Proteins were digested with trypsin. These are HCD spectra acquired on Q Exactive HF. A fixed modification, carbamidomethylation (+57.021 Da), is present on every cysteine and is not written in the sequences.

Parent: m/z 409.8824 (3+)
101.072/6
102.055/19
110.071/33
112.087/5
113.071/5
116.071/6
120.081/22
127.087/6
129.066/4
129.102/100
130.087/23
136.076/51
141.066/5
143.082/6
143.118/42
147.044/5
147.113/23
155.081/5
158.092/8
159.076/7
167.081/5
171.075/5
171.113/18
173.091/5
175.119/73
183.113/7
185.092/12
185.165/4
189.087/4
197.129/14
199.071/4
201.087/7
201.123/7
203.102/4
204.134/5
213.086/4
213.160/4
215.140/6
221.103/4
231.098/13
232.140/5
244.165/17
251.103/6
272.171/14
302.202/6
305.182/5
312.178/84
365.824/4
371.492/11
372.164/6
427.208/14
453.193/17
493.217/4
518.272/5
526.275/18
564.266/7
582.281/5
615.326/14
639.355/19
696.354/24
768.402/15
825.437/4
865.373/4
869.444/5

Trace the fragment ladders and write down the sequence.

The neutral mass is 1226.625 Da for the 3+ precursor at m/z 409.8824.

The y ladder begins at 19.018 (water plus a proton) and is read from the C-terminus:
y1 175.119: +156.101 = R
y2 312.178: +137.059 = H
y3 427.208: +115.030 = D
y4 526.275: +99.067 = V
y5 639.355: +113.080 = L/I
y6 768.402: +129.047 = E
y7 869.444: +101.042 = T
Subtracting the last y ion from MH+: 358.19 = a gap (residues unknown)

Partial sequence: <358.19>TELVDHR. I and L are not distinguished.

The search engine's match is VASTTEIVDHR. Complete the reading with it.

The gap of 358.19 is VAST, calculated 358.185.
Its calculated mass is 1226.626 Da, and the precursor gives 1226.625.

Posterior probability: 0.99
Peak identities: y(1) (175.12), y(2) (312.18), y(3) (427.21), y(4) (526.28), y(5) (639.36), y(6) (768.40), y(7) (869.44), b(2) (171.11), y(1)-17 (158.09), a(2) (143.12), immonium E (102.06), immonium H (110.07), immonium R-17 (112.09)